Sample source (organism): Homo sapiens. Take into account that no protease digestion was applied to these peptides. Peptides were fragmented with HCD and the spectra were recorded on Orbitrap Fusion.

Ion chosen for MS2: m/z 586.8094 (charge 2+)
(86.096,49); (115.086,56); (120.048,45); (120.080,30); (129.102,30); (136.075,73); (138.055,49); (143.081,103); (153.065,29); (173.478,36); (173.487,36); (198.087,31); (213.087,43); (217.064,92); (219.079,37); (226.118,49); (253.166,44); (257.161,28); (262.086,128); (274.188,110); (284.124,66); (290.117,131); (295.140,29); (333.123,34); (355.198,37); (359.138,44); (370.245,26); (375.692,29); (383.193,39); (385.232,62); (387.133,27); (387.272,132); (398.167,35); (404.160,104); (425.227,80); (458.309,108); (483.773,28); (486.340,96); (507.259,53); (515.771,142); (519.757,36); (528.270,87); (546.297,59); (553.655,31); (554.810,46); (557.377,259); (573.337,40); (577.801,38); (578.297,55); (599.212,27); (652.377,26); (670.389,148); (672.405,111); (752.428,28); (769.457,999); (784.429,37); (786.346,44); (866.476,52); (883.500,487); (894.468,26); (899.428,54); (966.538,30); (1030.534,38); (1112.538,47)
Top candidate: AAM(ox)NPDAVLRV
Conf.: firm
Modifications: oxidation on M3; Precursor mass error: +2.0 ppm; Bond coverage: 9 of 10; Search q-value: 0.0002; Taxon: Homo sapiens; Neutral mass: 1171.604 Da
Matched peaks:
  86.10 Imm-L/I
  115.09 a2
  143.08 b2
  213.09 int PD
  219.08 int AM(ox)
  226.12 b3-64
  257.16 y2-17
  262.09 int M(ox)N
  274.19 y2
  284.12 int PDA
  290.12 b3
  333.12 int AM(ox)N
  359.14 int M(ox)NP
  370.25 y3-17
  383.19 int PDAV
  385.23 y7(2+)
  387.13 b4-17
  387.27 y3
  398.17 int NPDA
  404.16 b4
  483.77 y9-64(2+)
  486.34 y4
  507.26 y9-17(2+)
  515.77 y9(2+)
  519.76 b10-17(2+)
  528.27 b10(2+)
  554.81 precursor-64(2+)
  557.38 y5
  577.80 precursor-18(2+)
  578.30 precursor-17(2+)
  599.21 b6-17
  652.38 int PDAVLR
  672.41 y6
  752.43 y7-17
  769.46 y7
  786.35 b8
  866.48 y8-17
  883.50 y8
  899.43 b9
  966.54 y9-64
  1030.53 y9